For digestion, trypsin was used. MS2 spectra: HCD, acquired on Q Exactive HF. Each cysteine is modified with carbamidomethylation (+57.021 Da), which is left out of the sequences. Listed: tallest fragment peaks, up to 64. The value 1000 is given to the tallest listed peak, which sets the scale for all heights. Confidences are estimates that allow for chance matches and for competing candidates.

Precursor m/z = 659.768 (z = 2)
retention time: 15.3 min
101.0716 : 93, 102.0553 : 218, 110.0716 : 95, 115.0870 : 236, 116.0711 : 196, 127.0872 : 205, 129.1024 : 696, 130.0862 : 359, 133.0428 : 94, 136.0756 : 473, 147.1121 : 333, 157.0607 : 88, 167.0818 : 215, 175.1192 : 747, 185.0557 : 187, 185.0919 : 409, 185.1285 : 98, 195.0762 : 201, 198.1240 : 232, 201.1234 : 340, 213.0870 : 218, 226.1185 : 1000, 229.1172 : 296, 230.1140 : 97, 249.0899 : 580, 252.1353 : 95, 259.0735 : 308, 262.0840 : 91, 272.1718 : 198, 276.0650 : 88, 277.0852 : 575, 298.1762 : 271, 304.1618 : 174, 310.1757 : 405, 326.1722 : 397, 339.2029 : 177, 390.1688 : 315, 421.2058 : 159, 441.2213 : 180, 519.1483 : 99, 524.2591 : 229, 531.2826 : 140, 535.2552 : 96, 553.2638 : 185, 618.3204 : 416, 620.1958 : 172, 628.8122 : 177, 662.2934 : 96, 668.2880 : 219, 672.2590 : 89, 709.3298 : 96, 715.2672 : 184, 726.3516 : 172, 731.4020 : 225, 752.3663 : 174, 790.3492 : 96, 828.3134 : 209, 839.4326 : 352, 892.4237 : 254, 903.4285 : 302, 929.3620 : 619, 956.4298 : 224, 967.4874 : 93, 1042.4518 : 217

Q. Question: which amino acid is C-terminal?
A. K = lysine.

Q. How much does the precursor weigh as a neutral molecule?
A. It comes to 1317.521 Da, via (m/z − 1.00728) × 2.

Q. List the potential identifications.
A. M[Oxidation]EITCDNEYK (prob. 99%)

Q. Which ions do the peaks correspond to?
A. {"102.0553": "imm E", "129.1024": "y1-H2O", "130.0862": "y1-NH3", "133.0428": "imm C(cam)", "136.0756": "imm Y", "147.1121": "y1", "213.0870": "b2-CH4SO", "249.0899": "a2", "259.0735": "b2-H2O", "277.0852": "b2", "310.1757": "y2", "326.1722": "b3-CH4SO", "390.1688": "b3", "421.2058": "y3-H2O", "519.1483": "int. CDNE", "535.2552": "y4-H2O", "553.2638": "y4", "668.2880": "y5", "828.3134": "y6", "929.3620": "y7", "1042.4518": "y8"}

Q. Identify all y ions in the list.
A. y1, y2, y4, y5, y6, y7 and y8.

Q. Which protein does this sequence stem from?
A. Dehydrogenase E1 component domain-containing protein (PTTT1_LOCUS30474, A0A8J9TQ90), residues 80 to 89.

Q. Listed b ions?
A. b2 and b3.

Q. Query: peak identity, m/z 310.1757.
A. Ion: y2. m/z: 310.1757. Corresponds to the last 2 residues (YK), charge 1+.